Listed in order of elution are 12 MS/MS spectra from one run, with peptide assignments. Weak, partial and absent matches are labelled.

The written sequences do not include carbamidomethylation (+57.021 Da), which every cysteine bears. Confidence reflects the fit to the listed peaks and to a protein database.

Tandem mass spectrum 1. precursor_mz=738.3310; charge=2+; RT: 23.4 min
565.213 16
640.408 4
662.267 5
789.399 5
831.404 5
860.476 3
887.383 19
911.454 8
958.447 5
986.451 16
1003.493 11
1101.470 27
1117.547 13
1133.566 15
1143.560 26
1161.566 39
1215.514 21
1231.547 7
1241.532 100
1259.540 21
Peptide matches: {"SRS(+79.97)PGPPQVDGTPT": 0.80, "S(+79.97)RSPGPPQVDGTPT": 0.10}
The doubt is over which residue is modified.
Protein's organism: Homo sapiens
Ions assigned (best match): 1241.532 b12-H2O; 1161.566 b12-H3PO4; 1101.470 b10; 1215.514 y12-NH3; 1259.540 b12; 887.383 b8; 565.213 b5; 986.451 b9; 1003.493 b10-H3PO4; 911.454 y9; 1231.547 a12; 662.267 b6; 789.399 b8-H3PO4; 958.447 a9

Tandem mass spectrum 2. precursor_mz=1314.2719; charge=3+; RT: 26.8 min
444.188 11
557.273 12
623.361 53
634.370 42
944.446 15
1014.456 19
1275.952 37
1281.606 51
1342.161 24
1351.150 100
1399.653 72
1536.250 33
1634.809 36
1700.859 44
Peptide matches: {"NNSQIASGQNQPQAAAGSHQLSMGQPHNAAGPS(+79.97)PHTLR at M+1": 0.35, "NNSQIASGQNQPQAAAGSHQLSMGQPHN(+0.98)AAGPS(+79.97)PHTLR": 0.05, "NNSQIASGQN(+0.98)QPQAAAGSHQLSMGQPHNAAGPS(+79.97)PHTLR": 0.05, "NNSQIASGQNQ(+0.98)PQAAAGSHQLSMGQPHNAAGPS(+79.97)PHTLR": 0.05}
A deamidated peptide is hard to tell from a heavier isotope of the unmodified one.
Ions assigned (best match): 1351.150 y26^2; 1399.653 y27^2; 623.361 y5; 1014.456 b10; 944.446 y8; 557.273 b5; 444.188 b4

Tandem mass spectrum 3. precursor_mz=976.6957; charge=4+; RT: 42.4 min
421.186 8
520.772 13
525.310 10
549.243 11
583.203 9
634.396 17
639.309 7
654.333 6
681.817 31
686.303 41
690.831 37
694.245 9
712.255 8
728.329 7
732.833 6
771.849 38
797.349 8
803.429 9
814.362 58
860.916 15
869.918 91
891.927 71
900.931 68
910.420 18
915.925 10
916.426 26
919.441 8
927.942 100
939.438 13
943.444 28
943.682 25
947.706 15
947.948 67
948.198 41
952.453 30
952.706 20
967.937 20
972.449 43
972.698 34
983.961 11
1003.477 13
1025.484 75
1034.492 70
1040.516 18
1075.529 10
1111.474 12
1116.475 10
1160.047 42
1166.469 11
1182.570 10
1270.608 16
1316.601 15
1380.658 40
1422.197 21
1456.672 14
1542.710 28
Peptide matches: {"EN(+0.98)GS(+79.97)GHEASLQLRPPPEPSTPVSGQDDLIQHQDMR": 0.85}
PTMs: deamidation on N2 and phosphorylation on S4
Formula: C159H252N49O62PS
Precursor mass error: +0.2 ppm
Protein's organism: Homo sapiens
Ions assigned: 869.918 y15^2; 891.927 b17-H3PO4^2; 1034.492 b20-H3PO4^2; 814.362 y6; 972.449 p-NH3^4; 686.303 y5; 1380.658 y11-H2O; 771.849 y13^2; 690.831 y11-H2O^2; 972.698 p-NH3^4 iso1; 681.817 b13-H3PO4^2; 1542.710 y13; 910.420 y7-NH3; 1040.516 y8; 1270.608 y10; 860.916 y15-H2O^2; 1003.477 y18-H2O^2; 520.772 y8^2; 983.961 b19-H3PO4^2; 549.243 y4; 694.245 b7-H3PO4; 421.186 y3; 797.349 y6-NH3; 728.329 y12^2

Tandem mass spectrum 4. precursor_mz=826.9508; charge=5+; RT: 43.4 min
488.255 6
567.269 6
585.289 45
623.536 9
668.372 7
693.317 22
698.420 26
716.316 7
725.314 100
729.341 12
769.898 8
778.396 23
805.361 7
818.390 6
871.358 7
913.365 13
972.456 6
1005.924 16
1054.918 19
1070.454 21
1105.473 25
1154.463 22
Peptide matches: {"FSPFLQTAEDNTQDEVAGAPADHHGPS(+79.97)DEEQGSPPEDK at M+1": 0.35, "FSPFLQTAEDNTQDEVAGAPADHHGPSDEEQGS(+79.97)PPEDK at M+1": 0.20}
The doubt is over which residue is modified.
Ions assigned (best match): 585.289 y5; 1105.473 y22-H3PO4^2; 1154.463 y22^2; 1054.918 y19^2; 1005.924 y19-H3PO4^2; 913.365 y16^2; 729.341 y7

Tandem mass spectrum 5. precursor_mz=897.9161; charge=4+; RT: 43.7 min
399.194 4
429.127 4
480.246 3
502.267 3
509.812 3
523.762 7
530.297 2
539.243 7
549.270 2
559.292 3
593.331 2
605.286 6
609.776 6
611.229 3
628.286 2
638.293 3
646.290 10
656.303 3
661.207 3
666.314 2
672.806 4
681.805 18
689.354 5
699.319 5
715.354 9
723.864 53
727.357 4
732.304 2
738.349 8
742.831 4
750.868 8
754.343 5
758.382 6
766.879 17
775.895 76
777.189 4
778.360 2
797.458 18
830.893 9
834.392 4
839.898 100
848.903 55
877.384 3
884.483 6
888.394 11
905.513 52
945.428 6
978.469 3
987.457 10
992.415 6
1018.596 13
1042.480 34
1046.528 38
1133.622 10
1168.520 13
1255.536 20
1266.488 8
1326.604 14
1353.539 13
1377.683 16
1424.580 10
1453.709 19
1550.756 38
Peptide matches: no peptide assigned

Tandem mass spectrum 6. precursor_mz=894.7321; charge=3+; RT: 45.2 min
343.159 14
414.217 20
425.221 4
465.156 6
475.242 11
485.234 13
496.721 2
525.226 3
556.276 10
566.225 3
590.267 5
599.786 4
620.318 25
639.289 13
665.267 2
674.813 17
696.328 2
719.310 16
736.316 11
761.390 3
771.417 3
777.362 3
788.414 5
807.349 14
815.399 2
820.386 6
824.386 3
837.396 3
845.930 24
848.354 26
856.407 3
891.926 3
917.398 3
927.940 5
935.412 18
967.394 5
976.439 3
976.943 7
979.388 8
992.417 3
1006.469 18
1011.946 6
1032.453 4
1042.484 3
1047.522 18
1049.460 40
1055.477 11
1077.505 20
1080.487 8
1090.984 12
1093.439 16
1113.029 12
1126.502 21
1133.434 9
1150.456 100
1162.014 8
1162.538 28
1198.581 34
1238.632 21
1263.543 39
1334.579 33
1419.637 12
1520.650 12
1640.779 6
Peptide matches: {"TEAGASATLSCEVAQAQT(+79.97)EVTWYK at M+1": 0.30, "TEAGASATLSCEVAQAQTEVT(+79.97)WYK at M+1": 0.25, "FAEVECLAES(+79.97)HQHLSKESMAGNK": 0.10}
Ions assigned (best match): 1049.460 b11; 1126.502 y19^2; 1077.505 y19-H3PO4^2; 1113.029 y20-H3PO4^2; 1162.014 y20^2

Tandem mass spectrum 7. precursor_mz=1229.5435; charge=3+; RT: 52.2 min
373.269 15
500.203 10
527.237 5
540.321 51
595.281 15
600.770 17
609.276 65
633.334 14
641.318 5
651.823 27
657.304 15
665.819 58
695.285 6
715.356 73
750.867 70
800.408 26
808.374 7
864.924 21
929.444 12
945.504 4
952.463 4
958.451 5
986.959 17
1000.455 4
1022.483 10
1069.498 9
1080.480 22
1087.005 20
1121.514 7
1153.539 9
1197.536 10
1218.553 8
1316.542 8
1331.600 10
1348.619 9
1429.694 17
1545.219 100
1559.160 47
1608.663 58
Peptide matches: {"CGSGPVHISGQHLVAVEEDAES(+79.97)EDEEEEDVKLL": 0.99}
PTMs: phosphorylation on S22
Formula: C150H237N40O64PS
Precursor mass error: +2.9 ppm
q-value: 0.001
Protein's organism: Homo sapiens
Ions assigned: 715.356 b14^2; 750.867 b15^2; 609.276 b12^2; 665.819 b13^2; 1608.663 b30-H3PO4^2; 1559.160 b29-H3PO4^2; 800.408 b16^2; 1080.480 b11; 864.924 b17^2; 1087.005 b21^2; 986.959 b19^2; 600.770 b12-NH3^2; 1429.694 b14; 657.304 b13-NH3^2; 929.444 b18^2; 1022.483 b20^2; 1218.553 y10; 1121.514 b22-H3PO4^2; 808.374 b8; 695.285 b7

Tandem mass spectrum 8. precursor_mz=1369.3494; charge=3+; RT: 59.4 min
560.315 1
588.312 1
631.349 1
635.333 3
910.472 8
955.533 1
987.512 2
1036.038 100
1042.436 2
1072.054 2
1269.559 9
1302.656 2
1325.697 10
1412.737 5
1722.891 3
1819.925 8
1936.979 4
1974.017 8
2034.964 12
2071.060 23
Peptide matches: {"YIHS(+79.97)PLPSAVLQIM(+15.99)EKMPLQKLCNQITS(+79.97)LLPTHK at M+1": 0.20, "YIHS(+79.97)PLPSAVLQIM(+15.99)EKMPLQKLCNQITSLLPT(+79.97)HK at M+1": 0.10, "YIHS(+79.97)PLPSAVLQIM(+15.99)EKMPLQKLCNQIT(+79.97)SLLPTHK at M+1": 0.10, "Y(+79.97)IHSPLPSAVLQIM(+15.99)EKMPLQKLCNQITS(+79.97)LLPTHK at M+1": 0.05}
The doubt is over which residue is modified.
Ions assigned (best match): 1036.038 y17^2; 2071.060 y17; 2034.964 b17; 1974.017 y16; 1936.979 b17-H3PO4; 987.512 y16^2

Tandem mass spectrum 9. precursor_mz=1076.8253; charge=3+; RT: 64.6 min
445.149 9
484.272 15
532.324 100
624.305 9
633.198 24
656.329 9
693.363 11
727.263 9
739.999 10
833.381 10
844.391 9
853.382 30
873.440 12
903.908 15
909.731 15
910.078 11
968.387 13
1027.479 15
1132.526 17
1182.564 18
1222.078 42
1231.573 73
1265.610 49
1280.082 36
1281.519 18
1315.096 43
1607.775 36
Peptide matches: {"TVSLT(+79.97)PSPTTQVETPDLVDHDNTS(+79.97)PLFR at M+1": 0.40, "TVS(+79.97)LTPSPTTQVETPDLVDHDNTS(+79.97)PLFR at M+1": 0.20, "TVSLTPS(+79.97)PTTQVETPDLVDHDNTS(+79.97)PLFR at M+1": 0.15, "T(+79.97)VSLTPSPTTQVETPDLVDHDNTS(+79.97)PLFR at M+1": 0.10}
The doubt is over which residue is modified.
Ions assigned (best match): 532.324 y4; 1231.573 y21^2; 1315.096 y23-NH3^2; 1607.775 y14-H3PO4; 853.382 y14^2; 1182.564 y21-H3PO4^2; 1281.519 y10; 1132.526 y19^2; 484.272 b5-H3PO4; 903.908 y15^2; 844.391 y14-H2O^2; 656.329 int PTTQVE

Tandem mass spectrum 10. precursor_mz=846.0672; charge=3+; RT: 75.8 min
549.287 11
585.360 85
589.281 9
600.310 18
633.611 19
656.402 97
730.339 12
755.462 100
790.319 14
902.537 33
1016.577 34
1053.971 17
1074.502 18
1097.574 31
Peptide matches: {"AENGLLM(+15.99)T(+79.97)PCYTANFVAPEVLK at M+2": 0.30, "AENGLLM(+15.99)TPCYT(+79.97)ANFVAPEVLK at M+2": 0.10, "AENGLLM(+15.99)TPCY(+79.97)TANFVAPEVLK at M+2": 0.10}
The doubt is over which residue is modified.
Ions assigned (best match): 755.462 y7; 656.402 y6; 585.360 y5; 1016.577 y9; 902.537 y8

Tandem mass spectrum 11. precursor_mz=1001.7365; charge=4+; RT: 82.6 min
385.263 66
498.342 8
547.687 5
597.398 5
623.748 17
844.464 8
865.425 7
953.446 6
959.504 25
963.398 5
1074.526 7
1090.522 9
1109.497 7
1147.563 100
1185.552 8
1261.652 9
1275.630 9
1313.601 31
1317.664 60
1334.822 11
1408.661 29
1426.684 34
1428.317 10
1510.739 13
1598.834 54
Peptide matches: {"GLVGGQEEASQEAGLPAGAGPS(+79.97)P(+15.99)TFPALGIGMDSCVIPLR at M+1": 0.30, "GLVGGQEEASQEAGLPAGAGP(+15.99)S(+79.97)PTFPALGIGMDSCVIPLR at M+1": 0.30, "GLVGGQEEASQEAGLP(+15.99)AGAGPS(+79.97)PTFPALGIGMDSCVIPLR at M+1": 0.30}
The doubt is over which residue is modified.
Protein's organism: Homo sapiens
Ions assigned (best match): 1147.563 y10; 385.263 y3; 1317.664 y12; 1598.834 y15; 1426.684 b15; 1313.601 b14; 1408.661 b15-H2O; 959.504 y8; 1090.522 y9; 1185.552 b12; 844.464 y7; 498.342 y4; 597.398 y5

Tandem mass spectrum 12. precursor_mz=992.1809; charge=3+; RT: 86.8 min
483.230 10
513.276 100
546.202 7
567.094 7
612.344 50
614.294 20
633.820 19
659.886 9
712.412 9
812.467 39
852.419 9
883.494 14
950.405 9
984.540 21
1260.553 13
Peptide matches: {"VGSAADIPINISETDLS(+79.97)LLTATVVPPSGR at M+1": 0.40, "VGS(+79.97)AADIPINISETDLSLLTATVVPPSGR at M+1": 0.05, "VGSAADIPINIS(+79.97)ETDLSLLTATVVPPSGR at M+1": 0.05}
The doubt is over which residue is modified.
Ions assigned (best match): 513.276 y5; 612.344 y6; 812.467 y8; 984.540 y10; 883.494 y9

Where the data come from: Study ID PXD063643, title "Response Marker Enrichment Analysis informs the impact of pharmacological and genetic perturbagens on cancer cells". Sample from Homo sapiens. This study builds and validates an enrichment method, Response Marker Enrichment Analysis, for inferring the effects of drugs on cancer cells from proteomics data. In this phosphoproteomics set, three acute myeloid leukaemia cell lines (P31/FUJ, MV4-11, HL-60) were treated with cytarabine for 2, 6 or 24 hours or left as controls, in triplicate, to build compound activity marker signatures. Experimental condition: strain: MV4-11; material: acute myeloid leukaemia cell line cells; health: acute myeloid leukaemia; extract: phosphopeptide enrichment (TiO2). Digestion enzyme: trypsin. Instrument of acquisition: Q Exactive.